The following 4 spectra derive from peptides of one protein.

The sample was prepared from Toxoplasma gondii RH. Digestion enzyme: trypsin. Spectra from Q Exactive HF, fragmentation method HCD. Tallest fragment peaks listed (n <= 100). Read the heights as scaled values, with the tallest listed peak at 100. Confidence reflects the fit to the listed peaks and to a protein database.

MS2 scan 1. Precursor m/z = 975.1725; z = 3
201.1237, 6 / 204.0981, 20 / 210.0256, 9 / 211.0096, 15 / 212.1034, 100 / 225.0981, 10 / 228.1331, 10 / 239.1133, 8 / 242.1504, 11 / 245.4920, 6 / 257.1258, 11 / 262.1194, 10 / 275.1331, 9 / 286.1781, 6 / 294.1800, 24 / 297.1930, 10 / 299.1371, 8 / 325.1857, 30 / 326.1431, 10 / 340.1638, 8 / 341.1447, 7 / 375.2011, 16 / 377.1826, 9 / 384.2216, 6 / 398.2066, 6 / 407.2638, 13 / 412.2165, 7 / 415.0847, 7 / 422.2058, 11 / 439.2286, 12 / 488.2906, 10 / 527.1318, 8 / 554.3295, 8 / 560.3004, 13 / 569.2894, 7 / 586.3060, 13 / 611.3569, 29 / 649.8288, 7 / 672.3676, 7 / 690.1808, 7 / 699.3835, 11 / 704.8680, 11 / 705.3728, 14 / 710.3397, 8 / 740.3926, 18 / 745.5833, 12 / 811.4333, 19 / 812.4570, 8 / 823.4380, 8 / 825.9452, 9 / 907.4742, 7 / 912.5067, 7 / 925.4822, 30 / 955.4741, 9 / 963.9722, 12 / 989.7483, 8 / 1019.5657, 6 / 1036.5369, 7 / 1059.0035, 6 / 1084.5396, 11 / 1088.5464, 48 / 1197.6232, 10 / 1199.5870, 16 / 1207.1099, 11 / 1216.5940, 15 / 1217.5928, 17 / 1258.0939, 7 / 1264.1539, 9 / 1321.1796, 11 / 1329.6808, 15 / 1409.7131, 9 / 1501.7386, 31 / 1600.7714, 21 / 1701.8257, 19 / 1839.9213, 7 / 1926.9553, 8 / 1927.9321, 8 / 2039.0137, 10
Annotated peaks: y2+ (294.1800); internal-PNI (325.1857); internal-SHT (326.1431); internal-INF (375.2011); b4+ (398.2066); y3+ (407.2638); internal-SPNI (412.2165); internal-PNIN (439.2286); y4+ (554.3295); y5+ (611.3569); internal-PNINFL (699.3835); y6+ (740.3926); y7+ (811.4333); y8-H2O+ (907.4742); y8+ (925.4822); y9+ (1088.5464); y10-NH3+ (1199.5870); y21++ (1207.1099); y10+ (1216.5940); y10+ 13C (1217.5928); y11+ (1329.6808); y13+ (1501.7386); y14+ (1600.7714); y15+ (1701.8257); y18+ (2039.0137)
Proposed sequence: VSPNINFLISHTVGDIQYNAEGFLFK [99%]

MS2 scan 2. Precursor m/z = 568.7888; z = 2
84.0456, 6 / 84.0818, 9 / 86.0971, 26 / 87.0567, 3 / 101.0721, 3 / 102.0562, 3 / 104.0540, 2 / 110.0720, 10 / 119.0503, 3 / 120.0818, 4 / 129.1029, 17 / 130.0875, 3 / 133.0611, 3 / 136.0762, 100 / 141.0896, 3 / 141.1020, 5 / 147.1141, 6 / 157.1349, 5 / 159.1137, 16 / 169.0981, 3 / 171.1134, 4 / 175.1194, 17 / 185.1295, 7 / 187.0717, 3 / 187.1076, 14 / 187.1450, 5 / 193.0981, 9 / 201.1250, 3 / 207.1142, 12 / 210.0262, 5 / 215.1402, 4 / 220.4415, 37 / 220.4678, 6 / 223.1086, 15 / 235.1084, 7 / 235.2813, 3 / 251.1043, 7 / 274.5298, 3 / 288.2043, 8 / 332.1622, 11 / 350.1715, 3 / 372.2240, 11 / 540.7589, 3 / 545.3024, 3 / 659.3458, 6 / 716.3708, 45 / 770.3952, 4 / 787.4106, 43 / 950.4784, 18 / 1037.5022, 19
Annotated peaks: imm(E-H2O) (84.0456); imm(L/I) (86.0971); imm(N) (87.0567); imm(Q) (101.0721); imm(E) (102.0562); imm(Y) (136.0762); a2+ (159.1137); b2-H2O+ (169.0981); y1+ (175.1194); b2+ (187.1076); internal-YA-CO (207.1142); internal-SY-CO (223.1086); internal-YA (235.1084); internal-SY (251.1043); y2+ (288.2043); b3-H2O+ (332.1622); b3+ (350.1715); y4+ (545.3024); y5+ (659.3458); y6+ (716.3708); y7+ (787.4106); y8+ (950.4784); y9+ (1037.5022)
Proposed sequence: VSYAGNQEIR [99%]

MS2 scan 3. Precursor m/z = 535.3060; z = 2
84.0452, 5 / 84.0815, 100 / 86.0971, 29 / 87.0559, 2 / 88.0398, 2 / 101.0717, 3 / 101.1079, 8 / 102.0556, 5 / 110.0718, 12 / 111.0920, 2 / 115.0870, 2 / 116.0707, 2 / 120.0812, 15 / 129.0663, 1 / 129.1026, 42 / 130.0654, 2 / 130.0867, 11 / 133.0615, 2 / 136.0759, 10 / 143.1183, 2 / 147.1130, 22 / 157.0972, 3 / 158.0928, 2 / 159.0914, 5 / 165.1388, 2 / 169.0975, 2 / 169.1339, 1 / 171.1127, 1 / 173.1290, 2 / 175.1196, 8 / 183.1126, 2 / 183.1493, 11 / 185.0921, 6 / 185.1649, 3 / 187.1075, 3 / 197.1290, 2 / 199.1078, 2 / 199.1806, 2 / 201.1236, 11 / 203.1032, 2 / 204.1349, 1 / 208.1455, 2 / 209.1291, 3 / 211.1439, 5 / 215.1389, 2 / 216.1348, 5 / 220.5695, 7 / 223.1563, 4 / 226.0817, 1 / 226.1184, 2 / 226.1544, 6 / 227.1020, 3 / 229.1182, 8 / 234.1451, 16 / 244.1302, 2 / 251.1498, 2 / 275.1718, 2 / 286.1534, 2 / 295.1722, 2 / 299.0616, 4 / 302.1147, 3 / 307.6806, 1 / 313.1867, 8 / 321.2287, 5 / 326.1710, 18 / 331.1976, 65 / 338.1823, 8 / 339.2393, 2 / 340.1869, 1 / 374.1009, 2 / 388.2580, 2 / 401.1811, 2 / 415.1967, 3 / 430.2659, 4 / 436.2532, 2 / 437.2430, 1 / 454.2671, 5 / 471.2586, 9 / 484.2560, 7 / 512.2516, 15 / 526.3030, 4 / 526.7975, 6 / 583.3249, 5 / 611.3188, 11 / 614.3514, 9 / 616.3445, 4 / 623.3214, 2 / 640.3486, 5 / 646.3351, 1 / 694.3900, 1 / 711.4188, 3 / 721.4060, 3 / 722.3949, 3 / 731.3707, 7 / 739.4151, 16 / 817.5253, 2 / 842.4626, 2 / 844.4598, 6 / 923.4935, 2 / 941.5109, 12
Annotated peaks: imm(K-NH3) (84.0815); imm(L/I) (86.0971); imm(D) (88.0398); a1+ (101.1079); y1-H2O+ (129.1026); y1-NH3+ (130.0867); y1+ (147.1130); imm(W) (159.0914); b2-H2O+ (208.1455); b2-NH3+ (209.1291); y2-H2O+ (216.1348); b2+ (226.1544); y2+ (234.1451); y3-H2O+ (313.1867); b3-H2O+ (321.2287); internal-PLD (326.1710); y3+ (331.1976); b3+ (339.2393); internal-DWV (401.1811); internal-LDW (415.1967); y4+ (430.2659); b4-H2O+ (436.2532); b4-NH3+ (437.2430); b4+ (454.2671); y8++ (471.2586); internal-PLDW (512.2516); prec-H2O++ (526.3030); prec-NH3++ (526.7975); internal-PLDWV (611.3188); y5+ (616.3445); b5-NH3+ (623.3214); b5+ (640.3486); a6+ (711.4188); b6-H2O+ (721.4060); b6-NH3+ (722.3949); y6+ (731.3707); b6+ (739.4151); y7+ (844.4598); b8+ (923.4935); y8+ (941.5109)
Proposed sequence: KPLDWVPSK [99%]

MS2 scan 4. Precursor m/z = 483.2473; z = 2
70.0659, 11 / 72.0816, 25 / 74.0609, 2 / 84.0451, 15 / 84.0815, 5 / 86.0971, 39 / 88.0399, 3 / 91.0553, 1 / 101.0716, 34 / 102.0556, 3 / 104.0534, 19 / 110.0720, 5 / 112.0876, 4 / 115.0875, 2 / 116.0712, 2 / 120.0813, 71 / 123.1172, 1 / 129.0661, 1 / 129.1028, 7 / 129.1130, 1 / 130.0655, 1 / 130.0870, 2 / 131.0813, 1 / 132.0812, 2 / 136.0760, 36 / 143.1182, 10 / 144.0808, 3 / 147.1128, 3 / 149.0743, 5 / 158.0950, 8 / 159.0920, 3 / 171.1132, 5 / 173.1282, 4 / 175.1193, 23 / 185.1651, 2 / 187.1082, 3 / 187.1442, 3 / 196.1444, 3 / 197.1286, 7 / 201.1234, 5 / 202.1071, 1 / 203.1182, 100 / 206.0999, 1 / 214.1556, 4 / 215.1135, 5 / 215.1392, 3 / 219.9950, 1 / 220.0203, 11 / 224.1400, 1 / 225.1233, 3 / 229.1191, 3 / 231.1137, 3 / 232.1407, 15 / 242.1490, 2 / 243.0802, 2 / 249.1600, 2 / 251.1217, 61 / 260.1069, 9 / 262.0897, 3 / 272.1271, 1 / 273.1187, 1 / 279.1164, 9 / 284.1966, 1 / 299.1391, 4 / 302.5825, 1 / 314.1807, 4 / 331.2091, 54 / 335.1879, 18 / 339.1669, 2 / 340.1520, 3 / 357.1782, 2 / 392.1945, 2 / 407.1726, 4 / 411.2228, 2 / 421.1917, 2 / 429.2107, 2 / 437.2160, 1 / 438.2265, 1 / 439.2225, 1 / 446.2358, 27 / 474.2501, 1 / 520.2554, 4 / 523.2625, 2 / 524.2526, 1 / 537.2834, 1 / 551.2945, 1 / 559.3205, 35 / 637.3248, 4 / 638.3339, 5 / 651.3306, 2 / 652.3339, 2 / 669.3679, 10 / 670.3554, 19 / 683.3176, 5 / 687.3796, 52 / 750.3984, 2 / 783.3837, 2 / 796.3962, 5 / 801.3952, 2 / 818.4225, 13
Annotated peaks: imm(V) (72.0816); imm(Q-NH3) (84.0451); imm(L/I) (86.0971); imm(D) (88.0399); imm(Q) (101.0716); imm(M) (104.0534); imm(R-NH3) (112.0876); imm(F) (120.0813); imm(R) (129.1130); y1-NH3+ (158.0950); y1+ (175.1193); internal-LD-CO (201.1234); internal-QL-CO (214.1556); y2-NH3+ (215.1135); internal-LD (229.1191); y2+ (232.1407); internal-QL (242.1490); a2+ (251.1217); internal-MQ (260.1069); b2+ (279.1164); y3-NH3+ (314.1807); y3+ (331.2091); y6-H2O++ (335.1879); internal-QLD (357.1782); b3+ (407.1726); y4-NH3+ (429.2107); y4+ (446.2358); b4+ (520.2554); y5+ (559.3205); y6-H2O+ (669.3679); y6-NH3+ (670.3554); y6+ (687.3796); y7-NH3+ (801.3952); y7+ (818.4225)
Proposed sequence: FMQLDVGR [99%]

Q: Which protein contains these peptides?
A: Myosin-A (O00934).

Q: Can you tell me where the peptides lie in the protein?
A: FMQLDVGR (253-260), VSYAGNQEIR (413-422), VSPNINFLISHTVGDIQYNAEGFLFK (577-602), KPLDWVPSK (676-684).

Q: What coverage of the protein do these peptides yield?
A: Coverage 6% (53/831 residues).